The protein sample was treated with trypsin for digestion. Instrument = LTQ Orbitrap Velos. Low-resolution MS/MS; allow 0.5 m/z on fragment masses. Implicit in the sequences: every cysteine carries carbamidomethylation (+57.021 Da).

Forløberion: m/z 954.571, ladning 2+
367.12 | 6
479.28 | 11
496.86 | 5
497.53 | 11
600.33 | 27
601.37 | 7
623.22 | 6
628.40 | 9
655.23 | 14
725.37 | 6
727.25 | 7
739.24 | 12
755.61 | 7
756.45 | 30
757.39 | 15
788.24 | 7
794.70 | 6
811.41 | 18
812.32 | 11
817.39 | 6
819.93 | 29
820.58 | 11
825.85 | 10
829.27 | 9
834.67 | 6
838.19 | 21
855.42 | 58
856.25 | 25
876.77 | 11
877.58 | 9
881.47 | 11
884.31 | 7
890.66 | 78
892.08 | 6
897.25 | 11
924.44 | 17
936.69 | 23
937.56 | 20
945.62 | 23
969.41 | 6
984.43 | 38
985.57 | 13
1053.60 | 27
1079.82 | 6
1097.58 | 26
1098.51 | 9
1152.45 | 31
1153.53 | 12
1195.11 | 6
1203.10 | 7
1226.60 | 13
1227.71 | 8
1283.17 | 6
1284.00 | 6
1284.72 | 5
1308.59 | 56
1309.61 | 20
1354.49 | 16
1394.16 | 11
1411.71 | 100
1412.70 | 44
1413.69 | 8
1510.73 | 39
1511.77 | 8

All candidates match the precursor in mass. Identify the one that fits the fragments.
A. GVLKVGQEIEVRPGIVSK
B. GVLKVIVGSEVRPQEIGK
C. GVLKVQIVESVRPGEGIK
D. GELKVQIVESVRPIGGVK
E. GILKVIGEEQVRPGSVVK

A, peptide GVLKVGQEIEVRPGIVSK. b and y ions matched in the spectrum: 22 for A, 8 for B, 15 for C, 3 for D and 6 for E.

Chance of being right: 0.99
Labelled peaks: 479.28 = b5-H2O, 600.33 = y6, 601.37 = y6 iso1, 739.24 = y7-NH3, 756.45 = y7, 757.39 = y7 iso1, 811.41 = b8, 812.32 = b8 iso1, 819.93 = y15(2+), 855.42 = y8, 856.25 = y8 iso1, 876.77 = y16(2+), 881.47 = b17(2+), 924.44 = b9, 945.62 = prec-H2O(2+), 984.43 = y9, 985.57 = y9 iso1, 1053.60 = b10, 1097.58 = y10, 1098.51 = y10 iso1, 1152.45 = b11, 1153.53 = b11 iso1, 1226.60 = y11, 1227.71 = y11 iso1, 1308.59 = b12, 1309.61 = b12 iso1, 1354.49 = y12, 1411.71 = y13, 1412.70 = y13 iso1, 1510.73 = y14, 1511.77 = y14 iso1